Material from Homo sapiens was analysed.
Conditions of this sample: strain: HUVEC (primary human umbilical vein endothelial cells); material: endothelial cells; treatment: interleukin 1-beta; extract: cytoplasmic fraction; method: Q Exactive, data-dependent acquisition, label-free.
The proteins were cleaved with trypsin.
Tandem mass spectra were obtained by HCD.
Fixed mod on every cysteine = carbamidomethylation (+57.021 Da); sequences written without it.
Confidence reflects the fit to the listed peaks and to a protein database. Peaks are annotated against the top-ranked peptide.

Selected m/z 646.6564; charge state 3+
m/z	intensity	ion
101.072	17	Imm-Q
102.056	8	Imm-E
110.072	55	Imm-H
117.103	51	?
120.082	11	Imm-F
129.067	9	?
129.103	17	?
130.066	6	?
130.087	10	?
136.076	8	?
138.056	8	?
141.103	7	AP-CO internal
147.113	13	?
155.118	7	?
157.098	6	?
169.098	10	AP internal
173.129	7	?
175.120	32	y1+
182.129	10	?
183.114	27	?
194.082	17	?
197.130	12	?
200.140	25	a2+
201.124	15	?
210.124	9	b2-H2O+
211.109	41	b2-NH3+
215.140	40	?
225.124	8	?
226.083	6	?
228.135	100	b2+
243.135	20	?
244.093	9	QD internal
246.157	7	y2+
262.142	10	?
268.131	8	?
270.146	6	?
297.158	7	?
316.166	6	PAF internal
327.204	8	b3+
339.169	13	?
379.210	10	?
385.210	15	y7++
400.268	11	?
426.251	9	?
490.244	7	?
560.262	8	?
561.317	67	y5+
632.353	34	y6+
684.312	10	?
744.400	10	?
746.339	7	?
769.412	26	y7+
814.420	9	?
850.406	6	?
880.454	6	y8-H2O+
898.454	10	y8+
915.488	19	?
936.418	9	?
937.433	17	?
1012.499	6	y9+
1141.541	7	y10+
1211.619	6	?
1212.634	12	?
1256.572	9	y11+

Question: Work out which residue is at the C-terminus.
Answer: The residue is arginine (R).

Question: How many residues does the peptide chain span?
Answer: 17 residues.

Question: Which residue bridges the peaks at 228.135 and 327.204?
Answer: The spacing comes out at 99.069. That corresponds to valine (V), residue mass 99.068.

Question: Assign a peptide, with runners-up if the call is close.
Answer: VQVQVQDENEHAPAFAR
ID confidence: 99%

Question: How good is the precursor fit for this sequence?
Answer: Against the calculated m/z of 646.6537, the error is +4.2 ppm.